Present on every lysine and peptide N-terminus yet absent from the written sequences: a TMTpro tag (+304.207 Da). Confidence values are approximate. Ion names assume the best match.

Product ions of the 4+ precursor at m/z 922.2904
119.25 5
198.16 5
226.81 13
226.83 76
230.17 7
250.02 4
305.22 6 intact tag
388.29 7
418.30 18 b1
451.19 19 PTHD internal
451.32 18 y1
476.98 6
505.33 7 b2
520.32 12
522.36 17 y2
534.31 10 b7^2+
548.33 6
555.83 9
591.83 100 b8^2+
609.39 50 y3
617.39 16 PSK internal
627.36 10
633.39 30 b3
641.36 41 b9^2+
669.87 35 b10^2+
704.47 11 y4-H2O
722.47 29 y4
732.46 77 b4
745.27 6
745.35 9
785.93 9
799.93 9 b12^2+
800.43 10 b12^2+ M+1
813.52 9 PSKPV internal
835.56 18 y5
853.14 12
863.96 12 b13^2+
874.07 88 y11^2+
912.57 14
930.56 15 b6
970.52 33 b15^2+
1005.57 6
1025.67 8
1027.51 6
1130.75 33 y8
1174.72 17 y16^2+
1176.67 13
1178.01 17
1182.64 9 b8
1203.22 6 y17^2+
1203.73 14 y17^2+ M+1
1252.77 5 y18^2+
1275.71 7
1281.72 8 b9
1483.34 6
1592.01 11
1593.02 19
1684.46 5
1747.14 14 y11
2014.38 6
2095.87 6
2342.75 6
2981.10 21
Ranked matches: {"ISQVPTHDVGPYQNVPSKPVVILSAK": "99%"}
Error: -1.7 ppm
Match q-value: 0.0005

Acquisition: Cleavage enzyme: trypsin. MS/MS acquired on Orbitrap Fusion Lumos.